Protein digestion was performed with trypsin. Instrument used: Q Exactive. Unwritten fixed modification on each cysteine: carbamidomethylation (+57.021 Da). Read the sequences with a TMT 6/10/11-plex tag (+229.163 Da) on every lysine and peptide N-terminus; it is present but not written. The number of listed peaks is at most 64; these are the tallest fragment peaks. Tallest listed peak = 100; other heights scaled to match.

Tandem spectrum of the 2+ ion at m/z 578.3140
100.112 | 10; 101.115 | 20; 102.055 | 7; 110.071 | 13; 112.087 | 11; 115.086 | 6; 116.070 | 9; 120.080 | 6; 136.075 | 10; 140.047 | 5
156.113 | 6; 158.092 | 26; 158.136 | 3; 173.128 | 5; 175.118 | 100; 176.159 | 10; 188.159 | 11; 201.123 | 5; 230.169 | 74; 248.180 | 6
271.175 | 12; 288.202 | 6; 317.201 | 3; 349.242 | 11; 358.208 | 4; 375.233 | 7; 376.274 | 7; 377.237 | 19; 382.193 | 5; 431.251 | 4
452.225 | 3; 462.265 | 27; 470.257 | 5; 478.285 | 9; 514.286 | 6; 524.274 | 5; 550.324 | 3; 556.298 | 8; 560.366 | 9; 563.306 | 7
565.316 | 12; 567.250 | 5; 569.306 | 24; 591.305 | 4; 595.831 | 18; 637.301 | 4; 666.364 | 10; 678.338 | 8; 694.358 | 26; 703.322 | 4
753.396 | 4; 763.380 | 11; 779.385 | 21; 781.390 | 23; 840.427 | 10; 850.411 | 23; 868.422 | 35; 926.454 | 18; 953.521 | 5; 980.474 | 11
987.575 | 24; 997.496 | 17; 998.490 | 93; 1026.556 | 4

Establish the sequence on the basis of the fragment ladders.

The 2+ precursor ion, m/z 578.3140, has neutral mass 1154.613 Da.

y series, read from the C-terminus, beginning at water plus a proton (19.018):
y1 175.118: +156.100 = R
y2 288.202: +113.084 = L/I
y3 375.233: +87.031 = S
y4 462.265: +87.032 = S
y5 591.305: +129.040 = E
y6 678.338: +87.033 = S
y7 779.385: +101.047 = T
Final y -> MH+: 376.24 = F with the terminal +229.16

Series: b; read from: N-terminus; start: a proton (1.007):
b1 377.237: +376.230 = F with the terminal +229.16
b2 478.285: +101.048 = T
b3 565.316: +87.031 = S
b4 694.358: +129.042 = E
b5 781.390: +87.032 = S
b6 868.422: +87.032 = S
MH+ minus water minus the last b ion: 269.19 = tentatively L/I + R, order unknown

The peptide comes out as FTSESSLR, calculated mass 1154.613 Da. The masses do not tell L from I, so that choice is not read from the ladders.

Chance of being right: 99%
Annotated peaks: 102.055: imm(E), 112.087: imm(R-NH3), 120.080: imm(F), 158.092: y1-NH3, 173.128: internal SL-CO, 175.118: y1, 201.123: internal SL, 230.169: intact tag, 271.175: y2-NH3, 288.202: y2, 349.242: a1, 358.208: y3-NH3, 375.233: y3, 377.237: b1, 462.265: y4, 478.285: b2, 565.316: b3, 569.306: prec-H2O(2+), 591.305: y5, 666.364: a4, 678.338: y6, 694.358: b4, 753.396: a5, 763.380: b5-H2O, 779.385: y7, 781.390: b5, 840.427: a6, 850.411: b6-H2O, 868.422: b6